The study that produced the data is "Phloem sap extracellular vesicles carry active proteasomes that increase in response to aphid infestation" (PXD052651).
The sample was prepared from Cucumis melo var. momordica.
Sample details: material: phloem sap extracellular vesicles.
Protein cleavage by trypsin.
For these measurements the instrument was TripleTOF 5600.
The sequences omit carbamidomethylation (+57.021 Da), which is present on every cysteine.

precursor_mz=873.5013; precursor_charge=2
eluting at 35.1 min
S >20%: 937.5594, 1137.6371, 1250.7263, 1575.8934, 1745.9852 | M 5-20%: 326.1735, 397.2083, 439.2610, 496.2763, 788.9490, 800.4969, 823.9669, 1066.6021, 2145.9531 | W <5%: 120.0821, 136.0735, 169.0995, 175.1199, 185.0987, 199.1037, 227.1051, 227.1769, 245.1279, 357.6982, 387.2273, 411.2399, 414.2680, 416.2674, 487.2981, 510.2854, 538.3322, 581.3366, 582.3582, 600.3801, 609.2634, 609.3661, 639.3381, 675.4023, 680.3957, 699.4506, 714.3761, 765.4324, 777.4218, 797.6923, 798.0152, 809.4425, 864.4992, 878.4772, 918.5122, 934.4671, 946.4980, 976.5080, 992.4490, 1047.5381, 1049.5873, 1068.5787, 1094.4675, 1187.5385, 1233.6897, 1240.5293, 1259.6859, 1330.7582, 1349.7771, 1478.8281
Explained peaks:
y1	175.1199
int PEV	326.1735
b4	397.2083
y3	416.2674
y4	487.2981
b5	496.2763
y5	600.3801
b6	609.3661
int PEVIAE	639.3381
y12(2+)	675.4023
b7	680.3957
y6	699.4506
y7	800.4969
b8	809.4425
y15(2+)	823.9669
parent-18(2+)	864.4992
y8	937.5594
b9	946.4980
b10	1047.5381
y9-17	1049.5873
y9	1066.6021
y10	1137.6371
y11-17	1233.6897
y11	1250.7263
b12	1259.6859
b13	1330.7582
y12	1349.7771
y13	1478.8281
y14	1575.8934
parent	1745.9852
Top hit: VAPEVIAEHTVLALQR (confidence 0.99)
Elemental formula: C78H132N22O23; Mass error: +2.6 ppm; Bonds covered: 14 of 15; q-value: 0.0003; Protein match: Fructose-bisphosphate aldolase (E5676_scaffold202G001050, A0A5D3C653); Residues: 238-253; Organism: Cucumis melo; Observed mass: 1744.988 Da; Order taken from the database: L14-Q15